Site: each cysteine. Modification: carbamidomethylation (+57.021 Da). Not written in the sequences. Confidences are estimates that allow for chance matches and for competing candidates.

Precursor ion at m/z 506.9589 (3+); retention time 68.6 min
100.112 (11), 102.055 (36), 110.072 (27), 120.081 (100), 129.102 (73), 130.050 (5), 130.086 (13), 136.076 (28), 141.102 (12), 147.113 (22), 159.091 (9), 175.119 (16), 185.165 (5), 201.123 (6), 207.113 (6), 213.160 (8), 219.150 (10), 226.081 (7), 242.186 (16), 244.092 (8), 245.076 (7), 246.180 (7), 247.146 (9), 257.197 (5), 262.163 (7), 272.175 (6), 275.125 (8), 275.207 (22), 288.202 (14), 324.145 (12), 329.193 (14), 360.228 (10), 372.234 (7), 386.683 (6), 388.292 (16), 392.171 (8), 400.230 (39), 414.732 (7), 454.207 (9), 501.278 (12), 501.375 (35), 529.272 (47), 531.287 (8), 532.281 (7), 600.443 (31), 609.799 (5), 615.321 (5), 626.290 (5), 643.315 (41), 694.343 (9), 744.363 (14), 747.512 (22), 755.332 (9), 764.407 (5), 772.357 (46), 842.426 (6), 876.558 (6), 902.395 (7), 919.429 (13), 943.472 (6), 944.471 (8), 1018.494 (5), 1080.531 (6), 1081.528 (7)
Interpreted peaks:
imm(E) 102.06
imm(F) 120.08
y1-H2O 129.10
y1-NH3 130.09
y1 147.11
internal VL-CO 185.17
internal VL 213.16
internal FV-CO 219.15
internal EN-H2O 226.08
internal LK 242.19
internal EN 244.09
internal FV 247.15
y2-H2O 257.20
y2 275.21
b3 329.19
internal FVL 360.23
a4 372.23
b7 2+ 386.68
y3 388.29
b4 400.23
precursor-NH3 3+ 501.28
y4 501.38
b5 529.27
y5 600.44
a6 615.32
b6-NH3 626.29
b6 643.32
a7 744.36
y6 747.51
b7-NH3 755.33
b7 772.36
y7 876.56
b8-NH3 902.40
b8 919.43
b9 1018.49
Candidate: RTAAENEFVLLKK
Chance of being right: 0.99
Lower-ranked matches: none close
Modifications: none | Elemental formula: C68H115N19O20 | Monoisotopic mass: 1517.8566 Da | Mass error: -1.1 ppm | Explained intensity: 73% | Backbone bonds with an ion: 10 of 12

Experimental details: Sample source (organism): Mus musculus. Proteins were proteolysed with trypsin.